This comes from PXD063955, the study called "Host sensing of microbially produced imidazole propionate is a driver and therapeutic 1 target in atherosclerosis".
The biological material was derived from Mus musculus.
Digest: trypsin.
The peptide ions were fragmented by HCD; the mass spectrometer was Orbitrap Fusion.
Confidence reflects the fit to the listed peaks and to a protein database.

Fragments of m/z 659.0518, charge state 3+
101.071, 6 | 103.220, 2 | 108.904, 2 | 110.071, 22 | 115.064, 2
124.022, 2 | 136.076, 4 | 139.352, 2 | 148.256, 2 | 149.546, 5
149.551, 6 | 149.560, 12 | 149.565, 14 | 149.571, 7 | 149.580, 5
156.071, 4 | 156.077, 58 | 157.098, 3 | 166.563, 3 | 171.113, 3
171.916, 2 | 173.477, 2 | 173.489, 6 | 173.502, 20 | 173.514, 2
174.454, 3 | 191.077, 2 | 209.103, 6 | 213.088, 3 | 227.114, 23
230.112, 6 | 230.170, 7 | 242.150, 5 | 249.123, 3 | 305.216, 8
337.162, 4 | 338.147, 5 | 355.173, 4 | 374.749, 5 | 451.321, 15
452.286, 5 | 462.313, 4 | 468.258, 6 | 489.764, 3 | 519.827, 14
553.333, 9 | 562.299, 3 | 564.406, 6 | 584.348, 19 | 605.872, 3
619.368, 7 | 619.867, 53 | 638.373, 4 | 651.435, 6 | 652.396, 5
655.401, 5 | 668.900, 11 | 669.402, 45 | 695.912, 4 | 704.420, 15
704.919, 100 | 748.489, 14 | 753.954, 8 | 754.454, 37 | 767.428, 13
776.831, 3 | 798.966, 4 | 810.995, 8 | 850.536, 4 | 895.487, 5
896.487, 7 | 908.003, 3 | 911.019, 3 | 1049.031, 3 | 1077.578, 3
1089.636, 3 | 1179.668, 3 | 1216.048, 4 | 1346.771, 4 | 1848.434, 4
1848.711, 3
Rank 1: (+304.21)-SK(+304.21)VDEAVAVLQAH
Probability: 99%
Modified residues: a TMTpro tag on the N-terminus and a TMTpro tag on K2
Chemical formula: C75[13C]14H149N19[15N]4O26
Theoretical neutral mass: 1974.1395 Da
Error: -3.0 ppm
Intensity explained: 58%
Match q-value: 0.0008
Observed mass: 1974.134 Da
Specificity: one end was not made by the enzyme
Order taken from the database: S1-V3
Fragment matches:
  101.071 imm(Q)
  110.071 imm(H)
  156.077 y1
  171.113 internal-AV
  209.103 y2-H2O
  227.114 y2
  242.150 internal-LQ
  305.216 tag ion
  337.162 y3-H2O
  338.147 y3-NH3
  355.173 y3
  462.313 b3++
  468.258 y4
  519.827 b4++
  584.348 b5++
  619.867 b6++
  669.402 b7++
  695.912 b8-H2O++
  704.919 b8++
  754.454 b9++
  810.995 b10++